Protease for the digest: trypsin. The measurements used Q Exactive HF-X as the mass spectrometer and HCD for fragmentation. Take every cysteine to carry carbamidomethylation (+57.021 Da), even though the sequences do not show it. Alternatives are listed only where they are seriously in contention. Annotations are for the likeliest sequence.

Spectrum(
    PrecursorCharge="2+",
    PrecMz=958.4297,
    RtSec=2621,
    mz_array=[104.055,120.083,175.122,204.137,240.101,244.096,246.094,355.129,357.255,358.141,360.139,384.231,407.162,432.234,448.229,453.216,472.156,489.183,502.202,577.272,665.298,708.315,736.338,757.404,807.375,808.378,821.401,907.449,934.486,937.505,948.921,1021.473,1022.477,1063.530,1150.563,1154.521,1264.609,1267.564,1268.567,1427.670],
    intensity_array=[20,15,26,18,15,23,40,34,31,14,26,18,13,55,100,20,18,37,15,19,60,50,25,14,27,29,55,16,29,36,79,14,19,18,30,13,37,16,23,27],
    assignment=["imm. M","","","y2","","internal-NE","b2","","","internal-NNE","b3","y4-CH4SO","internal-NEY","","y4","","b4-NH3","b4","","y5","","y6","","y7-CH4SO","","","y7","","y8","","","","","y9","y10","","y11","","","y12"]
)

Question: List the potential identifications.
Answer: {"MNNEYNSEIIMEPM[Oxidation]GK": "98%"}
Likely also present: QQDFQNMDVAAPDYDR/2 at m/z 956.92, with 175.12 [y1], 453.22 [y3], 665.30 [y5], 736.34 [y6], 807.38 [y7], 1021.47 [y9]